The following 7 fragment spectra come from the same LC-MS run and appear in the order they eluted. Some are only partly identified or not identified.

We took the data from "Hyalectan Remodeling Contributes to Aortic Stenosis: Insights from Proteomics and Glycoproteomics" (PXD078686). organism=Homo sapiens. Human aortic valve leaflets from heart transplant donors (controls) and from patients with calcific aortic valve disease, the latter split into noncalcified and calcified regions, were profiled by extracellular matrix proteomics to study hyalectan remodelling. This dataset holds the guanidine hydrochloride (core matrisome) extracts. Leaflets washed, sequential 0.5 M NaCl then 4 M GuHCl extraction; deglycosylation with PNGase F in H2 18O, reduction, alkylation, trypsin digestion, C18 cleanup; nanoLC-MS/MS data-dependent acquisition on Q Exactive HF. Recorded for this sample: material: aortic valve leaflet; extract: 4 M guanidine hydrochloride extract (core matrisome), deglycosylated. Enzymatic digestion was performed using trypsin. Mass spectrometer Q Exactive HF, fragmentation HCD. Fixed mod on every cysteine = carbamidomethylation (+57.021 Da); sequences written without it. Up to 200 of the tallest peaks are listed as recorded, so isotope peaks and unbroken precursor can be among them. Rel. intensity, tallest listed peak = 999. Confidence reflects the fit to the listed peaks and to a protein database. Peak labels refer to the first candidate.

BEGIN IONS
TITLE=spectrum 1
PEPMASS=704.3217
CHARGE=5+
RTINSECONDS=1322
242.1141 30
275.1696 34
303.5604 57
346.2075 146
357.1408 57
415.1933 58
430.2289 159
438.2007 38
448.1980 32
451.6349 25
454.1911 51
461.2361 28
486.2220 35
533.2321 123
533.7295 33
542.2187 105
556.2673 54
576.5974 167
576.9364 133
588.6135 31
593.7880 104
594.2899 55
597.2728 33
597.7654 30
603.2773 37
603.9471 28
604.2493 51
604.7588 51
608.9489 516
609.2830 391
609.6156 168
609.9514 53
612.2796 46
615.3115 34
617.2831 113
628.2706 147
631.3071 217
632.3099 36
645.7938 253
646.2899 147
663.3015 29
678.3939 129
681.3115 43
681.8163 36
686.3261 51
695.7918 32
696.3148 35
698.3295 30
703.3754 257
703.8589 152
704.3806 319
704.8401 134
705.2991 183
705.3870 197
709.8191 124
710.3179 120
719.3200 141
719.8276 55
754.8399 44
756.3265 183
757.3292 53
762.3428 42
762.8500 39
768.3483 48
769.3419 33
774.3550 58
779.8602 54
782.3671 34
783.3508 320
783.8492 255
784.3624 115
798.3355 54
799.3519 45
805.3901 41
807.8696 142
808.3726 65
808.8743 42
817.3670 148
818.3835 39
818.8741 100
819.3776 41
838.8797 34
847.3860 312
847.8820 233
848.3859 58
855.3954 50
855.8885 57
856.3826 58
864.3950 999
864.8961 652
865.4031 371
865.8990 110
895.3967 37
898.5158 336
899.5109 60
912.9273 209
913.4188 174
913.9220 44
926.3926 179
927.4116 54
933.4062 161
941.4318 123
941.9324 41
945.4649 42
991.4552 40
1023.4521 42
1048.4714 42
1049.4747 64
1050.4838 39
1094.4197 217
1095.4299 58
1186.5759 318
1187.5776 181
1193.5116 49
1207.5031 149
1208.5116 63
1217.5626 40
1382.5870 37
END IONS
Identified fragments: 864.3950 y19²⁺ | 864.8961 y19²⁺ isotope | 608.9489 y20³⁺ | 609.2830 y20³⁺ isotope | 865.4031 y19²⁺ 2nd isotope | 783.3508 b17²⁺ | 1186.5759 y13 | 847.3860 b19²⁺ | 783.8492 b17²⁺ isotope | 645.7938 b14²⁺ | 847.8820 b19²⁺ isotope | 631.3071 y7 | 912.9273 y20²⁺ | 756.3265 b8 | 1187.5776 y13 isotope | 926.3926 b10 | 609.6156 y20³⁺ 2nd isotope | 576.5974 y19³⁺ | 817.3670 y9 | 628.2706 internal P[Oxidation]GDRGE | 646.2899 b14²⁺ isotope | 346.2075 y4 | 807.8696 y18²⁺ | 576.9364 y19³⁺ isotope | 709.8191 b16²⁺ | 941.4318 y21²⁺ | 710.3179 b16²⁺ isotope | 865.8990 y19²⁺ 3rd isotope | 542.2187 internal P[Oxidation]GADGQ | 593.7880 y13²⁺ | 818.8741 b18²⁺ | 808.3726 y18²⁺ isotope | 848.3859 b19²⁺ 2nd isotope | 856.3826 y19-NH3²⁺ isotope | 774.3550 b17-H2O²⁺ | 357.1408 internal AP[Oxidation]GD | 855.8885 y19-NH3²⁺ | 594.2899 y13²⁺ isotope | 609.9514 y20³⁺ 3rd isotope | 757.3292 b8 isotope | 686.3261 y15²⁺ | 454.1911 internal PP[Oxidation]GAD | 855.3954 y19-H2O²⁺ | 1193.5116 b13 | 799.3519 y9-H2O | 681.3115 b15²⁺ | 1023.4521 b11 | 945.4649 y10 | 808.8743 y18²⁺ 2nd isotope | 941.9324 y21²⁺ isotope | 819.3776 b18²⁺ isotope | 438.2007 internal P[Oxidation]GPP[Oxidation]G | 632.3099 y7 isotope | 681.8163 b15²⁺ isotope | 275.1696 y3 | 838.8797 b19-NH3²⁺ | 597.2728 b13²⁺ | 242.1141 b3 | 461.2361 y5
Proposed sequence: GAP[Oxidation]GDRGEP[Oxidation]GPP[Oxidation]GPAGFAGPP[Oxidation]GADGQP[Oxidation]GAKGEP[Oxidation]GDAGAK
Estimated confidence: 65%
Could also be: other, probability 35%

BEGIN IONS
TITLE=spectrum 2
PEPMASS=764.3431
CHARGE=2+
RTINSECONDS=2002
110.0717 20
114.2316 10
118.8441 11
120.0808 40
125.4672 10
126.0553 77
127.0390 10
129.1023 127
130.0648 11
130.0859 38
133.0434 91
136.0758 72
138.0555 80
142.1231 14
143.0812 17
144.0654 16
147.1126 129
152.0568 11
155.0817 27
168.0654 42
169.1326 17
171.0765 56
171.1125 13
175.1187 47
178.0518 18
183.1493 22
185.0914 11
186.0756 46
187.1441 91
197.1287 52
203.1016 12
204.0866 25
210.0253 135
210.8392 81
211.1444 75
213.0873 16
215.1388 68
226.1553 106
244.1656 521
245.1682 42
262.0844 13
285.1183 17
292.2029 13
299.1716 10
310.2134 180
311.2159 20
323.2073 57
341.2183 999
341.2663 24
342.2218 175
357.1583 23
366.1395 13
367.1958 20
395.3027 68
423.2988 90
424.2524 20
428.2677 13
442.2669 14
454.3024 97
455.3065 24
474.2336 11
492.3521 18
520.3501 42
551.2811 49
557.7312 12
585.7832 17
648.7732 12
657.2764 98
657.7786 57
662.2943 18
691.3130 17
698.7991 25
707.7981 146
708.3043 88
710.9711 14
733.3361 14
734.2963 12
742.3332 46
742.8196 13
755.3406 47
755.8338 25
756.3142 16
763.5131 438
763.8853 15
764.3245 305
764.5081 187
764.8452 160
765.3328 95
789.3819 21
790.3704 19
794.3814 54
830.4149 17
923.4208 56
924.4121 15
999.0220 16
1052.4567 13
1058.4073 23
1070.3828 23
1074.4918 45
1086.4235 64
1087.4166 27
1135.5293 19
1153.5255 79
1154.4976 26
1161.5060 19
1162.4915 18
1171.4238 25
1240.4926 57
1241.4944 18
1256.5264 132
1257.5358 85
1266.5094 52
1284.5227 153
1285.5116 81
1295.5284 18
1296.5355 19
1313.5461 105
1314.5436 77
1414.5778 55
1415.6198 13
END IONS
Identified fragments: no assignments
Proposed sequence: unknown

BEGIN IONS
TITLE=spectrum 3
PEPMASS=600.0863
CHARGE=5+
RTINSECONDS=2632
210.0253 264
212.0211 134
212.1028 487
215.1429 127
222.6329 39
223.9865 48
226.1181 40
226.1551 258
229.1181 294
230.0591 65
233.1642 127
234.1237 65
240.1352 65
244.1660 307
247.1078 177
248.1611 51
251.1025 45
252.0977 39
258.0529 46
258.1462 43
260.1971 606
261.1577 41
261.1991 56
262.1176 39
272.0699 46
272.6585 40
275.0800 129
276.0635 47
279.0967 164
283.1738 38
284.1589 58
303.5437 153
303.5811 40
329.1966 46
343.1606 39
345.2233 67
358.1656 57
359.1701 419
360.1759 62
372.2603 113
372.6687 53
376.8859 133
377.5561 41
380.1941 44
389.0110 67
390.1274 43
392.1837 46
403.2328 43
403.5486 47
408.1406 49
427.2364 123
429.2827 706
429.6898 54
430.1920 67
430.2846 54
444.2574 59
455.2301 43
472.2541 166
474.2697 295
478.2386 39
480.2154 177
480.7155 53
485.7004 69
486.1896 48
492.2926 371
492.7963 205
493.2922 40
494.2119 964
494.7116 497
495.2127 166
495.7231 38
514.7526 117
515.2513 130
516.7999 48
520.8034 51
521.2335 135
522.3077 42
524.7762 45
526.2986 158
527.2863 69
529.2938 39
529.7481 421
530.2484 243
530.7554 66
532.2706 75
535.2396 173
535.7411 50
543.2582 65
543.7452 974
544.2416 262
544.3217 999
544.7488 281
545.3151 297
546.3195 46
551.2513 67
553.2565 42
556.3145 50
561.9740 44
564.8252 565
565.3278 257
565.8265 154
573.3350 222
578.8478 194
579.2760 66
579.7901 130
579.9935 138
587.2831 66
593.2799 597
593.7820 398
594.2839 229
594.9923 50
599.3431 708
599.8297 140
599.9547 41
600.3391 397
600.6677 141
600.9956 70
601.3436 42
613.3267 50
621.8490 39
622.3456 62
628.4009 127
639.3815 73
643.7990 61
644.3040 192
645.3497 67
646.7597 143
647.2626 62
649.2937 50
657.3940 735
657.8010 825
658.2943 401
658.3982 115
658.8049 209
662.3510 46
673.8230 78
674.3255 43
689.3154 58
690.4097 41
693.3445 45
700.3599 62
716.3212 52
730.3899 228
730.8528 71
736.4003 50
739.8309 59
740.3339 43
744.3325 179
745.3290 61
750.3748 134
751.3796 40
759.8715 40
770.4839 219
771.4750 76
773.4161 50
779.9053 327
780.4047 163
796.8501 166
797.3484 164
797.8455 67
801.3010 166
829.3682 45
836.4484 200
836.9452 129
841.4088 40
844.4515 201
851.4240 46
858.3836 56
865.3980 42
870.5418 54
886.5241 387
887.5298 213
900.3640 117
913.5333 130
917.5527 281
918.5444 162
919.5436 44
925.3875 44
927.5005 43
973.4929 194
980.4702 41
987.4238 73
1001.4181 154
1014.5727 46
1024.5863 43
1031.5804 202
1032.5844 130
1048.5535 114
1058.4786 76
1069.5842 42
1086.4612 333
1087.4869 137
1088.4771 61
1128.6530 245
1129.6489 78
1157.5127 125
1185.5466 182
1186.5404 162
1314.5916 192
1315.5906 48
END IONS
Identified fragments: 543.7452 b9²⁺ | 494.2119 b8²⁺ | 657.8010 b11²⁺ | 657.3940 y6 | 429.2827 y4 | 593.2799 b10²⁺ | 564.8252 y10²⁺ | 494.7116 b8²⁺ isotope | 359.1701 internal PNF | 593.7820 b10²⁺ isotope | 917.5527 y8 | 544.2416 b9²⁺ isotope | 565.3278 y10²⁺ isotope | 1128.6530 y10 | 594.2839 b10²⁺ 2nd isotope | 770.4839 y7 | 1031.5804 y9 | 1314.5916 b11 | 1185.5466 b10 | 744.3325 b6 | 535.2396 b9-NH3²⁺ | 495.2127 b8²⁺ 2nd isotope | 472.2541 internal PNFI | 796.8501 b13²⁺ | 797.3484 b13²⁺ isotope | 1186.5404 b10 isotope | 565.8265 y10²⁺ 2nd isotope | 750.3748 y13-H2O²⁺ | 376.8859 y10³⁺ | 1032.5844 y9 isotope | 215.1429 y4²⁺ | 658.3982 y6 isotope | 372.2603 y3 | 1129.6489 y10 isotope | 987.4238 b8 | 485.7004 b8-NH3²⁺ | 527.2863 y5-NH3 | 430.1920 b7²⁺ isotope | 797.8455 b13²⁺ 2nd isotope | 240.1352 b2-H2O | 360.1759 internal PNF isotope | 622.3456 y11²⁺ isotope | 745.3290 b6 isotope | 858.3836 b7 | 429.6898 b7²⁺ | 430.2846 y4 isotope | 372.6687 b6²⁺ | 613.3267 y11-NH3²⁺ | 556.3145 y10-NH3²⁺ | 649.2937 b11-NH3²⁺ | 535.7411 b9-NH3²⁺ isotope | 408.1406 internal EYD | 1315.5906 b11 isotope | 392.1837 internal VEY | 329.1966 y6²⁺ | 1014.5727 y9-NH3 | 693.3445 y12-NH3²⁺ | 925.3875 b15-NH3²⁺ | 258.1462 b2 | 390.1274 internal EYD-H2O | 272.6585 y5²⁺ | 343.1606 internal NEV | 621.8490 y11²⁺
Proposed sequence: KEEYGHNEVVEYDCNPNFIIN[Deamidated]GPKK isolated at M+2
Estimated confidence: 90%
Could also be: nothing close
Calculated monoisotopic mass: 2993.3865 Da; Explained intensity: 41%

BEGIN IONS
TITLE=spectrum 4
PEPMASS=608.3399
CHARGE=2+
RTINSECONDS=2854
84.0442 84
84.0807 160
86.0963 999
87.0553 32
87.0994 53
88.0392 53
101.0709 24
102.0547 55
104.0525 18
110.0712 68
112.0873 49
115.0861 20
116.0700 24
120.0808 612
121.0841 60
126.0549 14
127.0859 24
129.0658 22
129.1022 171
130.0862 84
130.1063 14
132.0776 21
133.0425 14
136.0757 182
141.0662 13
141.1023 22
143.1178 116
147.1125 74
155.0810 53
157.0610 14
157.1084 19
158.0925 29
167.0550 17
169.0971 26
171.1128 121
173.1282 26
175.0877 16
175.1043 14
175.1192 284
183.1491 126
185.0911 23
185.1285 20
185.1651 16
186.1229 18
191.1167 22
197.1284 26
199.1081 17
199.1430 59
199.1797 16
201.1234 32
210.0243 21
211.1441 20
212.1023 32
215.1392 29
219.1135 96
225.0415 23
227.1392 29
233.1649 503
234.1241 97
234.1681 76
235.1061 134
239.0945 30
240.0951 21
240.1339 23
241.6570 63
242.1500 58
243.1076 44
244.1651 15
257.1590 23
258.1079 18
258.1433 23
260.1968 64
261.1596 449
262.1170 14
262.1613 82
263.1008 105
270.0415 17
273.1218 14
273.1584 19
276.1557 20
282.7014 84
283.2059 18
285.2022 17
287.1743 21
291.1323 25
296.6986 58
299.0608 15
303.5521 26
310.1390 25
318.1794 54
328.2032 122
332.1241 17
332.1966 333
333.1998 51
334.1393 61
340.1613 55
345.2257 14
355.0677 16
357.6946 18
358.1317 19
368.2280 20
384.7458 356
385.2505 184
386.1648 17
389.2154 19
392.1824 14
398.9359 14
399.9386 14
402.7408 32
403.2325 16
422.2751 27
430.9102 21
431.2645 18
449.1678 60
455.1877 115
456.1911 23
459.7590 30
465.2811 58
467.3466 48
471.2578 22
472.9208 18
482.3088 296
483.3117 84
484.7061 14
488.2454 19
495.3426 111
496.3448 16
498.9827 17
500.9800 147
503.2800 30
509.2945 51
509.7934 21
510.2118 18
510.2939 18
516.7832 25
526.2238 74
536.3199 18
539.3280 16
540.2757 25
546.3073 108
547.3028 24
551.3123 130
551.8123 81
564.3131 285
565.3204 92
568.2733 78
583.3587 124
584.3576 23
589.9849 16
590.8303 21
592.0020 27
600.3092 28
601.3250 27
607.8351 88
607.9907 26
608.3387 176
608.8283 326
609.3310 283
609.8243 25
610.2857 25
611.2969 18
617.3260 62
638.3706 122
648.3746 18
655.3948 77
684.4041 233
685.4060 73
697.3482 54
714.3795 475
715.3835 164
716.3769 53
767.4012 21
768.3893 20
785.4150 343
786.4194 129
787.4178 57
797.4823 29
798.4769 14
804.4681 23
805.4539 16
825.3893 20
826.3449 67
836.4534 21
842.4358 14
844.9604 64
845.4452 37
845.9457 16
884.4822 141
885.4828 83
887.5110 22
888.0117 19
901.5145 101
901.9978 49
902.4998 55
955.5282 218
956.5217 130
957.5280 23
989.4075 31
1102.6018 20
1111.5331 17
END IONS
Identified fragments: 86.0963 Imm-L/I | 120.0808 Imm-F | 233.1649 a2 | 714.3795 y6 | 261.1596 b2 | 785.4150 y7 | 332.1966 b3 | 955.5282 y9 | 608.3387 precursor²⁺ | 129.1022 y1-H2O | 715.3835 y6 isotope | 84.0807 Imm-K-NH3 | 884.4822 y8 | 786.4194 y7 isotope | 171.1128 internal AV | 143.1178 internal AV-CO | 455.1877 internal PNQN[Deamidated] | 219.1135 internal FA | 84.0442 Imm-Q-NH3 | 130.0862 y1-NH3 | 885.4828 y8 isotope | 262.1613 b2 isotope | 568.2733 internal PNQN[Deamidated]L | 234.1681 a2 isotope | 147.1125 y1 | 260.1968 y2 | 617.3260 y5 | 121.0841 Imm-F isotope | 242.1500 internal AVA | 787.4178 y7 2nd isotope | 340.1613 internal PNQ | 318.1794 internal FAV | 697.3482 y6-NH3 | 87.0994 Imm-L/I isotope | 333.1998 b3 isotope | 243.1076 internal NQ | 87.0553 Imm-N | 212.1023 internal PN | 503.2800 y4 | 169.0971 internal AP | 101.0709 Imm-Q | 456.1911 internal PNQN[Deamidated] isotope | 141.1023 internal AP-CO | 191.1167 internal FA-CO | 768.3893 y7-NH3 | 389.2154 internal FAVA | 357.6946 y6²⁺ | 431.2645 b4 | 130.1063 y1-H2O isotope
Proposed sequence: LFAVAPNQN[Deamidated]LK
Estimated confidence: 70%
Could also be: LFAVAPNQ[Deamidated]NLK, probability 25%
The site of the modification is ambiguous.

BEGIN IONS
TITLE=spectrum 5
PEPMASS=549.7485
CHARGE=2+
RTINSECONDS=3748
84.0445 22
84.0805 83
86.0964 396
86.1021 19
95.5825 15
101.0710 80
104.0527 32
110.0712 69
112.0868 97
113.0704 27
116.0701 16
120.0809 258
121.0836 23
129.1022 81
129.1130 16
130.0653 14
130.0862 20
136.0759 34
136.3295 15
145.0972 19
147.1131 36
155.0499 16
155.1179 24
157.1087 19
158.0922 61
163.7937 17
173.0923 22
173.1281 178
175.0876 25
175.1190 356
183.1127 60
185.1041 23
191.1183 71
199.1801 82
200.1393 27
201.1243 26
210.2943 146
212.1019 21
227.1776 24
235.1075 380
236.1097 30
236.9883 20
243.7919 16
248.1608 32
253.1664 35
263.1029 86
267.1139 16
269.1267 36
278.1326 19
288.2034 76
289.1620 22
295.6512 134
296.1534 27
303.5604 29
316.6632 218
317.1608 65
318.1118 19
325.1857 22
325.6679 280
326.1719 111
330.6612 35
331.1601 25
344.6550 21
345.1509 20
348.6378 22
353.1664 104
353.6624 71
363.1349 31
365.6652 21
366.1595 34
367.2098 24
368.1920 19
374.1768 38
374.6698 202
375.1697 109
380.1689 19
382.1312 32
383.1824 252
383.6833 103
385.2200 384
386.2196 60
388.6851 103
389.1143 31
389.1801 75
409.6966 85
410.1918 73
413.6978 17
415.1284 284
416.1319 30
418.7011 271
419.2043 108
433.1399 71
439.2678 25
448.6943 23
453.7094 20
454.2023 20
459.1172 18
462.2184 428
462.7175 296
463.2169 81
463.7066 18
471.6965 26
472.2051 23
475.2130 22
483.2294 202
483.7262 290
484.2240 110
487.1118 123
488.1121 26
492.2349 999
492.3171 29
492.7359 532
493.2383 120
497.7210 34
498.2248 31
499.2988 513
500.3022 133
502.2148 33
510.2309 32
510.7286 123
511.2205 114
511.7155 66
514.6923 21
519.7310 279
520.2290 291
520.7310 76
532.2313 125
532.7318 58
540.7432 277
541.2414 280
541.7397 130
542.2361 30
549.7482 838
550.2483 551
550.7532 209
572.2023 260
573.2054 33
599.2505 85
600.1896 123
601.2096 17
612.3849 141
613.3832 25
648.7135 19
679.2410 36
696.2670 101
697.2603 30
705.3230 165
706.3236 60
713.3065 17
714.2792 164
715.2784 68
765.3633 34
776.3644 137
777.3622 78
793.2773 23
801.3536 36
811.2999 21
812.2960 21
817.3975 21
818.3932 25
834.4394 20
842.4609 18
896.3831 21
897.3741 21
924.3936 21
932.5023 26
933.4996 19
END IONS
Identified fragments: 492.2349 y8²⁺ | 549.7482 precursor²⁺ | 550.2483 precursor²⁺ isotope | 492.7359 y8²⁺ isotope | 499.2988 y4 | 86.0964 Imm-L/I | 385.2200 y3-NH3 | 235.1075 a2 | 175.1190 y1 | 483.7262 y8-NH3²⁺ | 541.2414 precursor-H2O²⁺ isotope | 540.7432 precursor-H2O²⁺ | 418.7011 y7²⁺ | 120.0809 Imm-F | 383.1824 y6²⁺ | 550.7532 precursor²⁺ 2nd isotope | 374.6698 y6-NH3²⁺ | 483.2294 y8-H2O²⁺ | 612.3849 y5 | 500.3022 y4 isotope | 541.7397 precursor-H2O²⁺ 2nd isotope | 487.1118 b4 | 493.2383 y8²⁺ 2nd isotope | 484.2240 y8-NH3²⁺ isotope | 375.1697 y6-NH3²⁺ isotope | 419.2043 y7²⁺ isotope | 383.6833 y6²⁺ isotope | 112.0868 Imm-R-NH3 | 263.1029 b2 | 409.6966 y7-H2O²⁺ | 288.2034 y2 | 410.1918 y7-NH3²⁺ | 158.0922 y1-NH3 | 386.2196 y3-NH3 isotope | 374.1768 y6-H2O²⁺ | 679.2410 b6-H2O | 765.3633 y6 | 542.2361 precursor-H2O²⁺ 3rd isotope | 236.1097 a2 isotope | 488.1121 b4 isotope | 613.3832 y5 isotope | 793.2773 b7-H2O | 121.0836 Imm-F isotope | 325.1857 internal IPN | 811.2999 b7 | 212.1019 internal PN | 812.2960 b7 isotope | 157.1087 y1-H2O | 459.1172 a4 | 129.1130 Imm-R
Proposed sequence: DFADIPNLR, carrying a calcium ion in place of two protons (+37.947 Da) at an undetermined site
Estimated confidence: 90%
Could also be: nothing close

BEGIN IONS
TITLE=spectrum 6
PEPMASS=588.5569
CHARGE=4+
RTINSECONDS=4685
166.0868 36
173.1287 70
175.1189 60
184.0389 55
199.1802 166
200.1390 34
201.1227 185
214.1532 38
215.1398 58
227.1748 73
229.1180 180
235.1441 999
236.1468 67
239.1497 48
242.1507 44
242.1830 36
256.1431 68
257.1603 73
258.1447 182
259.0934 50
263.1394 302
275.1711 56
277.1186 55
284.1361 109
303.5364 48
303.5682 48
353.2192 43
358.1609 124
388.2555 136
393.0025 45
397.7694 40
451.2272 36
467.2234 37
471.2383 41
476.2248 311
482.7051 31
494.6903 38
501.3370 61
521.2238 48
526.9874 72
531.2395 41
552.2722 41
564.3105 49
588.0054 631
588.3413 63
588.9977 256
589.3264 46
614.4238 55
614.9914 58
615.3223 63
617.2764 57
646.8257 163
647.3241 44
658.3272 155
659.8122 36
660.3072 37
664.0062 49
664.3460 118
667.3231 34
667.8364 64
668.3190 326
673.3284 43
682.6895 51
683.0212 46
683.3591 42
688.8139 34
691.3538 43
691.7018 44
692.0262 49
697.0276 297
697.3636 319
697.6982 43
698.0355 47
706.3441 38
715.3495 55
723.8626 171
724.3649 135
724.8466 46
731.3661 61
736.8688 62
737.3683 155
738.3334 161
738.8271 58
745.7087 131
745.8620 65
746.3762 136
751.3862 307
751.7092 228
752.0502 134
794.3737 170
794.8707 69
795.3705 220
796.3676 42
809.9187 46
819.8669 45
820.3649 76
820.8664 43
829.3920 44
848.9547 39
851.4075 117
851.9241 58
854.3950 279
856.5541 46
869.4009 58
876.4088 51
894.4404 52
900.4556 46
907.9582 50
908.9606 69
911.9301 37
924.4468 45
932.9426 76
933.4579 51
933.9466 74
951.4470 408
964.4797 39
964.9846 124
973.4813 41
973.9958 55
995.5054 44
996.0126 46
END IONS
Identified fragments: 235.1441 a2 | 697.3636 y18³⁺ isotope | 751.3862 y19³⁺ | 263.1394 b2 | 697.0276 y18³⁺ | 258.1447 y2-NH3 | 646.8257 y11²⁺ | 737.3683 y13-NH3²⁺ | 388.2555 y3 | 358.1609 internal VEE | 257.1603 y2-H2O | 236.1468 a2 isotope | 745.8620 y13²⁺ | 736.8688 y13-H2O²⁺ | 501.3370 y4 | 869.4009 b15²⁺ | 275.1711 y2 | 614.4238 y5 | 664.0062 y17³⁺ | 521.2238 internal YVEE | 698.0355 y18³⁺ 3rd isotope | 996.0126 y17²⁺ isotope | 856.5541 y7 | 809.9187 y14²⁺ | 995.5054 y17²⁺ | 647.3241 y11²⁺ isotope | 697.6982 y18³⁺ 2nd isotope | 973.4813 b17-H2O²⁺
Proposed sequence: VYVEELKPTPEGDLEILLQK with a calcium ion in place of two protons (+37.947 Da); the site is not settled
Estimated confidence: 90%
Could also be: nothing close

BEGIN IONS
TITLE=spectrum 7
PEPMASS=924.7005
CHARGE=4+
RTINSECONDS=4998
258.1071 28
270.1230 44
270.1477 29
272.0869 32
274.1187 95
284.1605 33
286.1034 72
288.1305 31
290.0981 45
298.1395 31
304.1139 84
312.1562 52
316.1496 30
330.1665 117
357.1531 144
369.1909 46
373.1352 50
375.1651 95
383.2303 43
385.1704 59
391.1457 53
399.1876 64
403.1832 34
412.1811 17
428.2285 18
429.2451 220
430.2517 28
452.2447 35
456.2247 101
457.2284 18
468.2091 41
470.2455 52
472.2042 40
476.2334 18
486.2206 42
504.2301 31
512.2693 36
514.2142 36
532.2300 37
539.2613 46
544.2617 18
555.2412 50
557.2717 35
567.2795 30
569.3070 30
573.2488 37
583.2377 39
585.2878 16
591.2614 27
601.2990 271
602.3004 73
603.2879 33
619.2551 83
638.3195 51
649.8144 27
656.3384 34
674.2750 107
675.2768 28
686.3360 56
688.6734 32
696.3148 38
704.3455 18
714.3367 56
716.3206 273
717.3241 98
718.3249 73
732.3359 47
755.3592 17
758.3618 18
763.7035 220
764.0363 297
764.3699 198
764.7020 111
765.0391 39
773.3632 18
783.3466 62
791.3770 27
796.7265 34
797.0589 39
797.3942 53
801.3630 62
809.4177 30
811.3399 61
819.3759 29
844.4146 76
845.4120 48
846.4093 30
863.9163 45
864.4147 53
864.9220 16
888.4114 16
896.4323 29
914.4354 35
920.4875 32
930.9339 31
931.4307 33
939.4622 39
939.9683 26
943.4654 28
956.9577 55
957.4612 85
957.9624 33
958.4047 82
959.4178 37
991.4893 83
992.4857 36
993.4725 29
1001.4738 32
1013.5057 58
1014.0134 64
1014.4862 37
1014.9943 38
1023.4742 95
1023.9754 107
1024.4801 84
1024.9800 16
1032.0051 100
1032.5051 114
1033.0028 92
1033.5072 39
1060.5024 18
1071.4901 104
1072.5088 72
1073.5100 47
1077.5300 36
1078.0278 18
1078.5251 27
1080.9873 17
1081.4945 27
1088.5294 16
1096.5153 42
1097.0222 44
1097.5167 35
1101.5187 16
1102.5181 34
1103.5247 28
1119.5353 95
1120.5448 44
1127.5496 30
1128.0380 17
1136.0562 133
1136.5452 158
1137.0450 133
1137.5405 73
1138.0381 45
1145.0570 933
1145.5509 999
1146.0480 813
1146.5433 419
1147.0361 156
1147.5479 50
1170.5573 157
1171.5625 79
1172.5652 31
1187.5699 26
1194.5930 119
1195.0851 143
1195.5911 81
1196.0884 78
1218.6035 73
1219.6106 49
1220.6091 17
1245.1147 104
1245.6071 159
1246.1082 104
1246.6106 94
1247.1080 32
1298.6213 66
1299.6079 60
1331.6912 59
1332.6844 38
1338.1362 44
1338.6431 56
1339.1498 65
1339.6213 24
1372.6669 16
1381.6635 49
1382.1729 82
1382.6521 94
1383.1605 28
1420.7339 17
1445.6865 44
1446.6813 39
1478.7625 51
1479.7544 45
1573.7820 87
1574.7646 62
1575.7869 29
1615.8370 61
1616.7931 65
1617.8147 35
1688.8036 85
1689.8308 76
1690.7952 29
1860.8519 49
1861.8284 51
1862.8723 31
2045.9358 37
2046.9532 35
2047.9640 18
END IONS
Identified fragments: 1145.5509 y20²⁺ isotope | 1145.0570 y20²⁺ | 1146.0480 y20²⁺ 2nd isotope | 1146.5433 y20²⁺ 3rd isotope | 764.0363 y20³⁺ isotope | 716.3206 y7 | 601.2990 y6 | 429.2451 y4 | 763.7035 y20³⁺ | 764.3699 y20³⁺ 2nd isotope | 1245.6071 y22²⁺ isotope | 357.1531 internal SWT-H2O | 1195.0851 y21²⁺ isotope | 1136.0562 y20-H2O²⁺ | 1194.5930 y21²⁺ | 330.1665 b3 | 1032.5051 y18²⁺ isotope | 764.7020 y20³⁺ 3rd isotope | 674.2750 internal PEGQFD | 1023.9754 y18-NH3²⁺ isotope | 1245.1147 y22²⁺ | 1246.1082 y22²⁺ 2nd isotope | 1032.0051 y18²⁺ | 717.3241 y7 isotope | 274.1187 internal SW | 375.1651 internal SWT | 1023.4742 y18-NH3²⁺ | 1119.5353 y10 | 1246.6106 y22²⁺ 3rd isotope | 1033.0028 y18²⁺ 2nd isotope | 1688.8036 b16 | 1024.4801 y18-NH3²⁺ 2nd isotope | 304.1139 internal TSD | 619.2551 b6 | 991.4893 y9 | 1382.1729 y24²⁺ isotope | 1195.5911 y21²⁺ 2nd isotope | 1196.0884 y21²⁺ 3rd isotope | 844.4146 y8 | 1218.6035 y11 | 602.3004 y6 isotope | 718.3249 y7 2nd isotope | 286.1034 internal TSD-H2O | 1339.1498 y23²⁺ 2nd isotope | 399.1876 b4-H2O | 801.3630 b8-H2O | 1615.8370 y14 | 1331.6912 y12 | 1338.6431 y23²⁺ isotope | 714.3367 b7-H2O | 391.1457 internal TSDS | 797.3942 y21³⁺ 2nd isotope | 312.1562 b3-H2O | 1478.7625 y13 | 1381.6635 y24²⁺ | 1219.6106 y11 isotope | 845.4120 y8 isotope | 732.3359 b7 | 1479.7544 y13 isotope | 290.0981 internal SDS | 1120.5448 y10 isotope | 1338.1362 y23²⁺ | 1097.0222 y19²⁺ isotope | 1096.5153 y19²⁺ | 939.4622 y16²⁺ | 1033.5072 y18²⁺ 3rd isotope | 797.0589 y21³⁺ isotope | 1332.6844 y12 isotope | 2045.9358 y18-NH3 | 532.2300 b5 | 514.2142 b5-H2O | 992.4857 y9 isotope | 914.4354 b9-H2O | 1097.5167 y19²⁺ 2nd isotope | 2046.9532 y18-NH3 isotope | 403.1832 internal SDSL | 796.7265 y21³⁺ | 1102.5181 y10-NH3 | 931.4307 y16-NH3²⁺ isotope | 1001.4738 b10-H2O | 272.0869 internal SDS-H2O | 298.1395 internal DSL-H2O | 930.9339 y16-NH3²⁺ | 504.2301 a5 | 846.4093 y8 2nd isotope | 316.1496 internal DSL | 819.3759 b8 | 993.4725 b26³⁺ | 675.2768 internal PEGQFD isotope | 1103.5247 y10-NH3 isotope | 430.2517 y4 isotope | 591.2614 a6 | 791.3770 a8 | 939.9683 y16²⁺ isotope | 1187.5699 b11-H2O | 544.2617 y5 | 2047.9640 y18-NH3 2nd isotope | 704.3455 a7 | 1220.6091 y11 2nd isotope | 412.1811 internal PEGQ | 1024.9800 y18-NH3²⁺ 3rd isotope | 1101.5187 y10-H2O | 1372.6669 y24-H2O²⁺
Proposed sequence: DITSDSLSLSWTVPEGQFDHFLVQFKN[Deamidated]GDGQPK isolated at M+2
Estimated confidence: 90%
Could also be: nothing close
Calculated monoisotopic mass: 3692.7635 Da; Explained intensity: 69%